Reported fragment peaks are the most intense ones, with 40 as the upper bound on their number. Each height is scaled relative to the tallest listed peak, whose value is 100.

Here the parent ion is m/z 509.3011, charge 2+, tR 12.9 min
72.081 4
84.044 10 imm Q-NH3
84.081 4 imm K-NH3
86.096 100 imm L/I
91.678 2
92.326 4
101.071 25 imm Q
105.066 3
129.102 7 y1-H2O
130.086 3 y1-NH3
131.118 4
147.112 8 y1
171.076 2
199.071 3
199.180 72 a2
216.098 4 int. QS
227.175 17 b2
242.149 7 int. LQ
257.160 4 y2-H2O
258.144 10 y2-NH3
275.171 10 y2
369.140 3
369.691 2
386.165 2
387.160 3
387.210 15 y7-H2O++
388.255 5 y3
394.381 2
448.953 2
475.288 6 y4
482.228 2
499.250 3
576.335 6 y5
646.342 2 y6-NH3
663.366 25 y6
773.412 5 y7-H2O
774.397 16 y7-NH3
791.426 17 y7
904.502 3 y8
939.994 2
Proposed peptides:
1. LLQSTSIQK	99%
Calculated monoisotopic mass: 1016.5866 Da; Mass error: +1.0 ppm; Share of listed intensity explained: 90%; Cleavages seen: 8 of 8; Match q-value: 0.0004

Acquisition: Apoplastic fluid or o-chlorophenol-extracted culture medium proteins (or gel pieces) reduced with TCEP, alkylated, Lys-C/trypsin digested, C18 desalted; flagellin digests extracted without trypsin. Nano-LC C18, Q Exactive DDA, HCD top10. Enzyme: trypsin. Note that the data were acquired on Q Exactive with HCD fragmentation.